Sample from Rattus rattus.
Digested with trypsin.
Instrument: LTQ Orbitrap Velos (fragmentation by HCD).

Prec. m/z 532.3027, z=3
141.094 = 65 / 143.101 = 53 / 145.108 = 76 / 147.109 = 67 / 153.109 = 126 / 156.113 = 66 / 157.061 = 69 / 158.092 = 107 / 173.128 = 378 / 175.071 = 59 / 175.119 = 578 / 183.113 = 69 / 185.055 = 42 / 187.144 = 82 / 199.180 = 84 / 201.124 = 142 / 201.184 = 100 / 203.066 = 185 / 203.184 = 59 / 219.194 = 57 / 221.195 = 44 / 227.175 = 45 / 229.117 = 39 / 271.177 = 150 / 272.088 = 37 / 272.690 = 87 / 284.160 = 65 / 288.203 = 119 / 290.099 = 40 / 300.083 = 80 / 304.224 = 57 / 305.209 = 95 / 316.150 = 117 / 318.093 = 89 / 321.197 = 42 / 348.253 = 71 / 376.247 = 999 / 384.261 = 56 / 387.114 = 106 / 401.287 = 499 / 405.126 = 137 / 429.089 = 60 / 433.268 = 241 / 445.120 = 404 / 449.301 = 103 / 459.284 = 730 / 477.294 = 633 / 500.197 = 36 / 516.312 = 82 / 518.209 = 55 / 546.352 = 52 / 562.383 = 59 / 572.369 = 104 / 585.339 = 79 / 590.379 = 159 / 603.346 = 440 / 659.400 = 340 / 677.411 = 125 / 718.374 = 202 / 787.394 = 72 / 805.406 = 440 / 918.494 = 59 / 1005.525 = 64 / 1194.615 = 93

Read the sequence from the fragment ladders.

The precursor, m/z 532.3027 with charge state 3+, has neutral mass 1593.886 Da.

y series, C-terminal end first, starting from the mass of water plus a proton (19.018):
y1 175.119: +156.101 = R
y2 288.203: +113.084 = L/I
y3 401.287: +113.084 = L/I
y4 516.312: +115.025 = D
y5 603.346: +87.034 = S
y6 718.374: +115.028 = D
y7 805.406: +87.032 = S
y8 918.494: +113.088 = L/I
y9 1005.525: +87.031 = S
From the final y ion to the full peptide (MH+): 589.37 = a gap (could be E + R, or V + W, after taking off the terminal +304.21, in either order)

For the b series, read from the N-terminus and start from a proton (1.007):
b1 376.247: +375.240 = A with the terminal +304.21
b2 477.294: +101.047 = T
b3 590.379: +113.085 = L/I
b4 677.411: +87.032 = S
b ion 1194.615: +517.204 = an unread stretch
Between the last b ion and the whole peptide (MH+ - H2O): 382.27 = an unread stretch

Spectrum assigned to [iTRAQ8plex]-ATISLSDSDLLR (calc. 1593.888 Da). The steps do not tell L from I, so the letters chosen there are not shown by the ladders.

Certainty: 0.99
Interpreted peaks: 158.092 (y1-NH3), 173.128 (int IS-CO), 175.071 (int SD-CO), 175.119 (y1), 183.113 (int IS-H2O), 185.055 (int SD-H2O), 199.180 (int LL-CO), 201.124 (int IS), 203.066 (int SD), 227.175 (int LL), 229.117 (int DL), 271.177 (y2-NH3), 272.088 (int SDS-H2O), 288.203 (y2), 290.099 (int SDS), 300.083 (int DSD-H2O), 305.209 (intact tag), 316.150 (int LSD), 318.093 (int DSD), 348.253 (a1), 376.247 (b1), 384.261 (y3-NH3), 401.287 (y3), 405.126 (int SDSD), 449.301 (a2), 459.284 (b2-H2O), 477.294 (b2), 516.312 (y4), 562.383 (a3), 572.369 (b3-H2O), 585.339 (y5-H2O), 590.379 (b3), 603.346 (y5), 659.400 (b4-H2O), 677.411 (b4), 718.374 (y6), 787.394 (y7-H2O), 805.406 (y7), 918.494 (y8), 1005.525 (y9), 1194.615 (b9)